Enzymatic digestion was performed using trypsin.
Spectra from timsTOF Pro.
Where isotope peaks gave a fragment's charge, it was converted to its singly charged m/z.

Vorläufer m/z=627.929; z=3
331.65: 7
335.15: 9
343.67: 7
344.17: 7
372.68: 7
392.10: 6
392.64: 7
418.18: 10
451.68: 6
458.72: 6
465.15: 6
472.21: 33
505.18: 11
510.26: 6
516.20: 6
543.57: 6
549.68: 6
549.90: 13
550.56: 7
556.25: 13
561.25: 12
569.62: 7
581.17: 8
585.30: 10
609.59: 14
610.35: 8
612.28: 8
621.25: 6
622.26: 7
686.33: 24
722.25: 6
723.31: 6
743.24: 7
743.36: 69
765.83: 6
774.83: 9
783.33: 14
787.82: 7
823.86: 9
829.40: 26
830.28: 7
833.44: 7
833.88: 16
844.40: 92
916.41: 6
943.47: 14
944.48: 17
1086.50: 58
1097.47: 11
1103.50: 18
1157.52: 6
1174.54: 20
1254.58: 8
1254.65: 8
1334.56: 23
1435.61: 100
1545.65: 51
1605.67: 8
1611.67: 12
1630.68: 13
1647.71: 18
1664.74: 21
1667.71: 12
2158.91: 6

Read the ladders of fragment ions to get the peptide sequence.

Given a precursor m/z of 627.929 and a charge of 3+, the neutral mass equals 1880.765 Da.

The y ladder begins at 19.018 (water plus a proton) and is read from the C-terminus:
y2 335.15: +316.13 = perhaps C(+57.02) + R (order unknown)
y3 472.21: +137.06 = H
y4 585.30: +113.09 = L/I
y5 686.33: +101.03 = T
y6 743.36: +57.03 = G
y7 844.40: +101.04 = T
y8 943.47: +99.07 = V
y9 1103.50: +160.03 = C(+57.02)
y10 1174.54: +71.04 = A
y11 1334.56: +160.02 = C(+57.02)
y12 1435.61: +101.05 = T
Gap from the last y ion to MH+: 446.16 = a gap, not read here

Together the steps give [446.16 Da]TC[+57.0215]AC[+57.0215]VTGTLH[316.13 Da], with each open stretch written as its mass. Read L as L or I.

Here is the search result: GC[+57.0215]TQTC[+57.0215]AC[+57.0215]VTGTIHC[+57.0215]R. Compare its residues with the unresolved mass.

GC[+57.0215]TQ accounts for the 446.16 gap (calc. 446.158).
C[+57.0215]R accounts for the 316.13 gap (calc. 316.132).
Calculated mass 1880.775 Da; observed 1880.765 Da.

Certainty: very strong, 99%
Annotated peaks: 335.15 is y2+, 343.67 is y5++, 472.21 is y3+, 585.30 is y4+, 622.26 is prec-NH3+++, 686.33 is y5+, 743.36 is y6+, 823.86 is y14-H2O++, 844.40 is y7+, 943.47 is y8+, 1086.50 is y9-NH3+, 1103.50 is y9+, 1157.52 is y10-NH3+, 1174.54 is y10+, 1334.56 is y11+, 1435.61 is y12+, 1545.65 is y13-H2O+, 1647.71 is y14-NH3+, 1664.74 is y14+